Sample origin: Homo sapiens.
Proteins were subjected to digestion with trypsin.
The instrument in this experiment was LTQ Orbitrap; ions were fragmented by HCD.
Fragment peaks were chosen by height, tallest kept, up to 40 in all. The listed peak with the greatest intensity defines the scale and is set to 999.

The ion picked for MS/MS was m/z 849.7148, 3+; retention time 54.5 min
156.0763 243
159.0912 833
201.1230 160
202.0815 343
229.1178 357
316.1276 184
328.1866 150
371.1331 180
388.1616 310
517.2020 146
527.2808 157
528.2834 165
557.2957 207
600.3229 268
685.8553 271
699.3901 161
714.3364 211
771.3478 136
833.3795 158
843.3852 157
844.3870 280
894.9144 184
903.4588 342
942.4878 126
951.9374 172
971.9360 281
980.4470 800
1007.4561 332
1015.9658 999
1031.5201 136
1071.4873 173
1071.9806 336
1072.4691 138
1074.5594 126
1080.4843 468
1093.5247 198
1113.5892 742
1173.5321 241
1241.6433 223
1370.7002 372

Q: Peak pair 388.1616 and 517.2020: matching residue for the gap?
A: They sit 129.0404 apart, and that matches glutamate (E) (residue mass 129.0426).

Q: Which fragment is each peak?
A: y1 at 156.0763, y6 at 714.3364, y7 at 843.3852, y8 at 980.4470, y9 at 1093.5247, y14^2 at 844.3870, y15^2 at 894.9144, y16^2 at 951.9374, y18^2 at 1015.9658, y19^2 at 1080.4843, y20^2 at 1173.5321, b2 at 202.0815, b3 at 388.1616, b4 at 517.2020, y17-NH3^2 at 971.9360, y18-NH3^2 at 1007.4561, y19-H2O^2 at 1071.4873, y19-NH3^2 at 1071.9806, b3-NH3 at 371.1331, internal WE at 316.1276, imm. W at 159.0912

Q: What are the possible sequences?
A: SNWEAGNTFTC[Carbamidomethyl]SVLHEGLHNHH
Match probability: 0.99
Other candidates: nothing close

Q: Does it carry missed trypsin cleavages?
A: No missed cleavages.

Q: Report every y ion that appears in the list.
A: y1, y6, y7, y8, y9, y14, y15, y16, y18, y19 and y20.

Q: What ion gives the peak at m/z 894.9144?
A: Assignment for m/z 894.9144: y15^2, i.e. the last 15 residues (TFTCSVLHEGLHNHH), charge 2+.